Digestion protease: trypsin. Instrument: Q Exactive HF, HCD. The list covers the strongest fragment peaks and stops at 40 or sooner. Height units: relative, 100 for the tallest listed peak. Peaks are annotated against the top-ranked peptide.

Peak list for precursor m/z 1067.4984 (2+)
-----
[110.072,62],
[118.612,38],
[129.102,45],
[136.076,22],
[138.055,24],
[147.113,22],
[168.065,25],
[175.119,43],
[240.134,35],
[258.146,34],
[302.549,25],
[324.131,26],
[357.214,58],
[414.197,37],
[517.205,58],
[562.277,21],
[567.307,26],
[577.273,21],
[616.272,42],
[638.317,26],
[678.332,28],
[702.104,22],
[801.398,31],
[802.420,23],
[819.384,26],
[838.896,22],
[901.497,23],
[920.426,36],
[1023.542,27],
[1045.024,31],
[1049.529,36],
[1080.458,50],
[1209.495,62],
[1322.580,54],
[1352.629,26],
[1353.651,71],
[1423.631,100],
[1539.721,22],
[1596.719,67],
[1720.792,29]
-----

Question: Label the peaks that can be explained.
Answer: 175.119: y1 +R | 562.277: y4 +QC[+57.0215]V | 819.384: y7 +GAE | 920.426: y8 +T | 1080.458: y9 +C[+57.0215] | 1209.495: y10 +E | 1322.580: y11 +L | 1423.631: y12 +T | 1720.792: y15 +PTV | 414.197: b4 | 517.205: internal EQC[+57.0215]V

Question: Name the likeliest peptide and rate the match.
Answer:
  LGQDPTVTLEC[+57.0215]TGAEQC[+57.0215]VR - 99%